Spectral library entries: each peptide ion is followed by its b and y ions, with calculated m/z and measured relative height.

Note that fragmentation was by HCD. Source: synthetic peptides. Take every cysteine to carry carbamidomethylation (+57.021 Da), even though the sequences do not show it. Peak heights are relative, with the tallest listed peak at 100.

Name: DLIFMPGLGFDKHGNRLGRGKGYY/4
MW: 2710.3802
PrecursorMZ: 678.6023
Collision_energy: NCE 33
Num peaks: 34
182.081 2 y_1
229.118 39 b_2
342.202 15 b_3
459.909 1 y_12+++
489.271 3 b_4
502.608 1 y_13+++
530.261 1 y_4
587.282 4 y_5
589.973 1 y_15+++
592.320 1 y_10++
608.980 2 y_16+++
620.311 1 b_5
620.831 2 y_11++
638.001 1 b_17+++
646.675 4 y_17+++
665.682 8 y_18+++
689.360 5 y_12++
698.033 100 y_19+++
736.374 2 b_13++
741.713 12 y_20+++
753.408 14 y_13++
790.736 1 y_21+++
800.405 1 y_7
810.921 3 y_14++
828.430 1 y_22+++
884.456 3 y_15++
912.966 14 y_16++
913.489 13 y_8
956.499 1 b_17++
969.508 4 y_17++
998.019 12 y_18++
1046.545 30 y_19++
1112.066 2 y_20++
1185.600 1 y_21++

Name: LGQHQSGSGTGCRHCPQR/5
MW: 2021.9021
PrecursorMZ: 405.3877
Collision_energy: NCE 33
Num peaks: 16
171.113 6 b_2
175.119 21 y_1
303.178 6 y_2
391.178 11 y_9+++
400.230 51 y_3
410.186 16 y_10+++
439.196 7 y_11+++
507.229 16 y_7++
535.740 100 y_8++
560.261 22 y_4
586.264 41 y_9++
614.775 85 y_10++
658.291 34 y_11++
686.802 22 y_12++
697.320 14 y_5
730.318 14 y_13++

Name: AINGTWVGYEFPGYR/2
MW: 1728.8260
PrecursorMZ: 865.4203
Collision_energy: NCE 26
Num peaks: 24
175.119 3 y_1
185.128 6 b_2
299.171 6 b_3
338.182 2 y_2
356.193 3 b_4
395.204 3 y_3
457.241 6 b_5
492.257 27 y_4
637.304 2 y_10++
639.325 17 y_5
643.320 4 b_6
742.388 5 b_7
768.367 14 y_6
773.360 2 y_13++
799.410 1 b_8
931.431 13 y_7
988.452 100 y_8
1087.521 47 y_9
1091.516 1 b_10
1238.584 1 b_11
1273.600 39 y_10
1374.648 6 y_11
1431.669 11 y_12
1545.712 7 y_13

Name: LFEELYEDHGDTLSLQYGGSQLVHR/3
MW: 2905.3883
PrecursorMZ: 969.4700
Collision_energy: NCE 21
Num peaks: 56
175.119 31 y_1
261.160 25 b_2
312.178 47 y_2
390.202 8 b_3
398.725 3 y_7++
411.246 18 y_3
427.236 12 y_8++
508.767 37 y_9++
519.245 21 b_4
524.330 9 y_4
572.797 22 y_10++
629.339 23 y_11++
632.329 23 b_5
652.389 8 y_5
672.855 26 y_12++
725.312 9 b_12++
729.397 3 y_13++
739.421 10 y_6
779.920 12 y_14++
781.854 8 b_13++
795.392 12 b_6
796.442 25 y_7
825.370 21 b_14++
837.434 5 y_15++
853.464 100 y_8
865.945 13 y_16++
881.912 7 b_15++
924.435 8 b_7
934.474 28 y_17++
945.941 53 b_16++
991.988 27 y_18++
1016.527 83 y_9
1027.473 22 b_17++
1039.462 9 b_8
1055.984 5 b_18++
1056.509 53 y_19++
1084.495 7 b_19++
1128.011 3 b_20++
1138.041 54 y_20++
1144.586 34 y_10
1176.521 7 b_9
1192.040 5 b_21++
1194.583 21 y_21++
1248.582 9 b_22++
1257.670 5 y_11
1259.104 10 y_22++
1298.116 8 b_23++
1323.625 20 y_23++
1344.702 8 y_12
1348.569 7 b_11
1366.646 15 b_24++
1449.617 6 b_12
1562.701 13 b_13
1649.733 10 b_14
1762.817 7 b_15
1890.876 5 b_16

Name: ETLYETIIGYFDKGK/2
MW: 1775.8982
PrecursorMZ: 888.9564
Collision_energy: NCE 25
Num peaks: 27
147.113 2 y_1
204.134 13 y_2
231.098 9 b_2
332.229 23 y_3
344.182 18 b_3
447.256 8 y_4
507.245 16 b_4
594.325 18 y_5
635.838 3 y_11++
636.288 12 b_5
717.369 30 y_12++
737.335 11 b_6
757.388 16 y_6
773.911 32 y_13++
814.409 100 y_7
824.435 14 y_14++
850.419 15 b_7
927.493 79 y_8
963.503 13 b_8
1020.525 5 b_9
1040.578 28 y_9
1141.625 42 y_10
1183.588 5 b_10
1270.668 34 y_11
1433.731 17 y_12
1445.683 2 b_12
1546.815 2 y_13

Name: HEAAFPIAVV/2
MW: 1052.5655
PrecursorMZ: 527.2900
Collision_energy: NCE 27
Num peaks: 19
118.086 4 y_1
217.155 25 y_2
267.109 2 b_2
278.629 1 b_5++
288.192 3 y_3
327.156 71 b_6++
338.146 1 b_3
383.698 51 b_7++
401.276 1 y_4
409.183 4 b_4
419.216 58 b_8++
468.751 3 b_9++
498.329 2 y_5
556.251 40 b_5
645.397 1 y_6
653.304 2 b_6
766.388 33 b_7
837.425 100 b_8
936.494 7 b_9

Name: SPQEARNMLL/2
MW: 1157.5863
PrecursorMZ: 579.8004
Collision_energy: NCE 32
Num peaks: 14
132.102 55 y_1
185.092 26 b_2
245.186 34 y_2
392.191 42 b_7++
457.711 21 b_8++
514.253 24 b_9++
536.284 35 y_9++
646.370 13 y_5
717.408 46 y_6
783.374 55 b_7
846.450 100 y_7
914.415 88 b_8
974.509 96 y_8
1027.499 42 b_9